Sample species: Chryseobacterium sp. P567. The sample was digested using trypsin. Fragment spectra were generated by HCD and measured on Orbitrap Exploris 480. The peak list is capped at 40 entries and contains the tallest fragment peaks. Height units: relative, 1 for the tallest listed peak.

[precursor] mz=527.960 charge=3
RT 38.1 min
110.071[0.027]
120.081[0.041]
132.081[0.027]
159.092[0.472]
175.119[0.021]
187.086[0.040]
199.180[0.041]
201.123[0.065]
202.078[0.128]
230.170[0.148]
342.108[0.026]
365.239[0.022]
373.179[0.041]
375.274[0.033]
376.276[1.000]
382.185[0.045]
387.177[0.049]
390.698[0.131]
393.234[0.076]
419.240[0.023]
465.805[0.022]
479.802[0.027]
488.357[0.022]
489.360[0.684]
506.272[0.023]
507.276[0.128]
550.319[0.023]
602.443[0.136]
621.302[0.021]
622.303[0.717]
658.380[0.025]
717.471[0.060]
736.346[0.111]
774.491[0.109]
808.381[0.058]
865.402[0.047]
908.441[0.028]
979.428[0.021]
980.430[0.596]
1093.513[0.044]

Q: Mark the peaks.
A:
y1 376.276
y2 489.360
y3 602.443
y4 717.471
y5 774.491
b1 393.234
b2 507.276
b3 622.303
b4 808.381
b5 865.402
b6 980.430
b7 1093.513
a1 365.239
Imm-W 159.092
whole tag 230.170

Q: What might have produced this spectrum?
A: [+229.1629]-YNDWGDLIK[+229.1629]
Confidence: 0.99

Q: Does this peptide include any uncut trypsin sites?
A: It has none.

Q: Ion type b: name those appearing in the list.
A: b1, b2, b3, b4, b5, b6 and b7.